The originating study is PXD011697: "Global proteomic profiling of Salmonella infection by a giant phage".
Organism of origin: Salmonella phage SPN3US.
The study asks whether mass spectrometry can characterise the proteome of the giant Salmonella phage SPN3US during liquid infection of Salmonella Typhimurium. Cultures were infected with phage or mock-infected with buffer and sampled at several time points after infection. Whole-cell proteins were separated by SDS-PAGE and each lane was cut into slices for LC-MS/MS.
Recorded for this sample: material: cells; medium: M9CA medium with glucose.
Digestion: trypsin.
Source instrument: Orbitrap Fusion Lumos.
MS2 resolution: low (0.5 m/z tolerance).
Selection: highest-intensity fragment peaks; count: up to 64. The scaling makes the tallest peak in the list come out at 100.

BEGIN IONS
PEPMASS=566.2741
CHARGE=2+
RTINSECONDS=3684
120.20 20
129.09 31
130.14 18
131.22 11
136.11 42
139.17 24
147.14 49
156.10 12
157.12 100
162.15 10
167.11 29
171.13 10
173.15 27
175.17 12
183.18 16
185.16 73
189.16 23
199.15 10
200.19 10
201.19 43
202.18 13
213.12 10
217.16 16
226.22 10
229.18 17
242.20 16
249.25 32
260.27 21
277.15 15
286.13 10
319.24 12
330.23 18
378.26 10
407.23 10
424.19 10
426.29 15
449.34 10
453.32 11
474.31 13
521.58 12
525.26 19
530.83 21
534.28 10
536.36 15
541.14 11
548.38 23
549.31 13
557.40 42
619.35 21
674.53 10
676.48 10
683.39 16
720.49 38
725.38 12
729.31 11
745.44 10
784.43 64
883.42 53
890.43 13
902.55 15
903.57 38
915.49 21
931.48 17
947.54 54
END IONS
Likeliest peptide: (+26.02)-ASYTM(+15.99)EFLK, 70% or anything else, 30%
Observed mass: 1130.534 Da
Identified fragments: {"157.12": "a2", "185.16": "b2", "784.43": "y6", "947.54": "y7", "147.14": "y1", "136.11": "immonium Y", "557.40": "parent-H2O^2", "129.09": "y1-H2O", "167.11": "b2-H2O", "260.27": "y2", "120.20": "immonium F", "330.23": "b3-H2O", "242.20": "y2-H2O", "683.39": "y5", "536.36": "y4", "474.31": "y7^2", "725.38": "b6", "407.23": "y3", "449.34": "b4"}